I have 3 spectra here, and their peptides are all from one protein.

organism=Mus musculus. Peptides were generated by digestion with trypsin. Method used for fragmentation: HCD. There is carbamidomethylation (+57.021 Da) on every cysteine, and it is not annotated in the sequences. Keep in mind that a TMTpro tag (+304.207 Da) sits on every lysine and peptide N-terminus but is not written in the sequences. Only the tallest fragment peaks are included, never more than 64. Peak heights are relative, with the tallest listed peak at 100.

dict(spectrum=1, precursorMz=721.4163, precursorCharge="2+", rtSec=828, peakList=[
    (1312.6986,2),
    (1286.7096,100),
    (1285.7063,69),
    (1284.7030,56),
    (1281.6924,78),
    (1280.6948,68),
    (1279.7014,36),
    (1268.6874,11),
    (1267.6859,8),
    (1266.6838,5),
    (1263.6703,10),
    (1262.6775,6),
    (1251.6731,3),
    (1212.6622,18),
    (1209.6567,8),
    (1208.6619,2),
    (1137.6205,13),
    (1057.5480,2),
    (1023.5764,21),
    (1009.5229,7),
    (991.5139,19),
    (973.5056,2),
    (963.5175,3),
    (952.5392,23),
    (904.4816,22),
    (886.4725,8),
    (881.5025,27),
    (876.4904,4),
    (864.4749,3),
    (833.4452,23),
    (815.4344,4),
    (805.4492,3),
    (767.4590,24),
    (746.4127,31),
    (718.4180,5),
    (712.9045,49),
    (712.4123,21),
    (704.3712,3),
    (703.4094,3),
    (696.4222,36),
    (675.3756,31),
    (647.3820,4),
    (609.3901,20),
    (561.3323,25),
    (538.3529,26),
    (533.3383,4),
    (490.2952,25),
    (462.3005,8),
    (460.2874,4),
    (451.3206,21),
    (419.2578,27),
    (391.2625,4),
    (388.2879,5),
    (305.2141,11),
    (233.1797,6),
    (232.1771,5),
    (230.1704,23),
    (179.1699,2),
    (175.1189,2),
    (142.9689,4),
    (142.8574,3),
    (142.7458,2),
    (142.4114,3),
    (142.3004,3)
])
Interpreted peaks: 305.21 -> tag ion | 391.26 -> a1 | 419.26 -> b1 | 451.32 -> y1 | 462.30 -> a2 | 490.30 -> b2 | 533.34 -> a3 | 538.35 -> y2 | 561.33 -> b3 | 609.39 -> y3 | 647.38 -> a4 | 675.38 -> b4 | 696.42 -> y4 | 712.41 -> prec-H2O^2+ | 712.90 -> prec-NH3^2+ | 718.42 -> a5 | 746.41 -> b5 | 767.46 -> y5 | 805.45 -> a6 | 815.43 -> b6-H2O | 833.45 -> b6 | 864.47 -> y6-NH3 | 876.49 -> a7 | 881.50 -> y6 | 886.47 -> b7-H2O | 904.48 -> b7 | 952.54 -> y7 | 963.52 -> a8 | 973.51 -> b8-H2O | 991.51 -> b8 | 1023.58 -> y8
Proposed peptides:
1. NAANASASK - 0.99

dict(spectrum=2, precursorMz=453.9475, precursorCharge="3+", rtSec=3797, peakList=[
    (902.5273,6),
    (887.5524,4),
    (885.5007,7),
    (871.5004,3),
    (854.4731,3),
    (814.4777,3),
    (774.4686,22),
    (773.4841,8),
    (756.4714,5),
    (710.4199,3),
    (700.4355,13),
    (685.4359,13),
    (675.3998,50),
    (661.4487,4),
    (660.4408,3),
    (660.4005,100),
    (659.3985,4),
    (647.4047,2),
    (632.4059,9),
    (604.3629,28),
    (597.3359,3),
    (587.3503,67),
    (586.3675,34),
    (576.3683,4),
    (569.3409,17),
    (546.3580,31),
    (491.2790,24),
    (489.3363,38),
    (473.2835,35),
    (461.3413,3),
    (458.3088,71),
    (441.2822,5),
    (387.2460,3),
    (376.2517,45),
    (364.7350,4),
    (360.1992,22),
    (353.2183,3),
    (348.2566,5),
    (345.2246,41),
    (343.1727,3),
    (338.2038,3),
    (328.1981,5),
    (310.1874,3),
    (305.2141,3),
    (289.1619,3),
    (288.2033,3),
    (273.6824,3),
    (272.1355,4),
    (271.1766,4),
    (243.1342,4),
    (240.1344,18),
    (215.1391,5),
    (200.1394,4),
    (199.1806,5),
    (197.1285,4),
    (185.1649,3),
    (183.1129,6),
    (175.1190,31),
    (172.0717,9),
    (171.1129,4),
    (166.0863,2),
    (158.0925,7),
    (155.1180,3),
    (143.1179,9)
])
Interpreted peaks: 143.12 -> internal IG-CO | 158.09 -> y1-NH3 | 171.11 -> internal IG | 172.07 -> internal GN | 175.12 -> y1 | 215.14 -> internal IE-CO | 243.13 -> internal IE | 271.18 -> y2-NH3 | 288.20 -> y2 | 305.21 -> tag ion | 328.20 -> y3-NH3 | 345.22 -> y3 | 348.26 -> a1 | 376.25 -> b1 | 441.28 -> y4-NH3 | 458.31 -> y4 | 461.34 -> a2 | 489.34 -> b2 | 546.36 -> b3 | 569.34 -> y5-H2O | 587.35 -> y5 | 632.41 -> a4 | 660.40 -> b4 | 700.44 -> y6 | 773.48 -> b5 | 814.48 -> y7 | 854.47 -> y8-NH3 | 871.50 -> y8 | 885.50 -> b6-NH3 | 902.53 -> b6
Proposed peptides:
1. AIGNIELGIR - 0.99

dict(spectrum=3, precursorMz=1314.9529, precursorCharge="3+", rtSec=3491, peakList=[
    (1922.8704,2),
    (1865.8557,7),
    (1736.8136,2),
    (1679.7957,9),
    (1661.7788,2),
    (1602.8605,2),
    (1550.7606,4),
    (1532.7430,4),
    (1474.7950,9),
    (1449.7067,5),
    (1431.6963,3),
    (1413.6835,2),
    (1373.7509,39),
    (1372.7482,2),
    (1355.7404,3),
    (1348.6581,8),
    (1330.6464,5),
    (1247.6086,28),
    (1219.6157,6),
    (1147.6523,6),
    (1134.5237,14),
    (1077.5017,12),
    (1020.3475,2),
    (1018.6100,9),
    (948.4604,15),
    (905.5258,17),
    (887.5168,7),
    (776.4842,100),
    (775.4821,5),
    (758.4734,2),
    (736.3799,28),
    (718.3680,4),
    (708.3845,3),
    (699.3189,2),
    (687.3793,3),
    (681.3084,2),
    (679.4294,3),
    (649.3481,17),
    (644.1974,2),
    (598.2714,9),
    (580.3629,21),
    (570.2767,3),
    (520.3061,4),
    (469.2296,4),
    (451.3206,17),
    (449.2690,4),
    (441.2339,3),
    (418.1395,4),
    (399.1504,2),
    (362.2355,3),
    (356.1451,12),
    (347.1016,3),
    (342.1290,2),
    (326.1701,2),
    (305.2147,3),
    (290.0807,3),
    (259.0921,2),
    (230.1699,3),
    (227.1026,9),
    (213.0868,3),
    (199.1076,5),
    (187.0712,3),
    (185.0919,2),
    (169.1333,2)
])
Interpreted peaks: 185.09 -> internal SP | 187.07 -> internal EG | 199.11 -> internal TP | 213.09 -> internal PD | 227.10 -> internal PE | 259.09 -> internal EE | 290.08 -> internal EC | 305.21 -> tag ion | 326.17 -> internal EPV | 342.13 -> internal PDE | 347.10 -> internal GEC | 356.15 -> internal PEE | 362.24 -> b1 | 399.15 -> internal PDEG | 418.14 -> internal CEQ | 449.27 -> b2 | 451.32 -> y1 | 469.23 -> internal PEEL | 520.31 -> b3 | 580.36 -> y2 | 598.27 -> internal PEELE | 649.35 -> b4 | 679.43 -> y3 | 687.38 -> y9^2+ | 708.38 -> a5 | 718.37 -> b5-H2O | 736.38 -> b5 | 758.47 -> y4-H2O | 776.48 -> y4 | 887.52 -> y5-H2O | 905.53 -> y5 | 948.46 -> b7 | 1018.61 -> y6 | 1077.50 -> b8 | 1134.52 -> b9 | 1147.65 -> y7 | 1219.62 -> a10 | 1247.61 -> b10 | 1330.65 -> b11-H2O | 1348.66 -> b11 | 1355.74 -> y9-H2O | 1373.75 -> y9 | 1431.70 -> b12-H2O | 1449.71 -> b12 | 1474.80 -> y10 | 1532.74 -> b13-H2O | 1550.76 -> b13 | 1602.86 -> y11 | 1661.78 -> b14-H2O | 1679.80 -> b14 | 1736.81 -> b15 | 1865.86 -> b16 | 1922.87 -> b17
Proposed peptides:
1. GSAESPDEGITTTEGEGECEQTPEELEPVEK - 0.99

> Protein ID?
Microtubule-associated protein 1B (Map1b, P14873).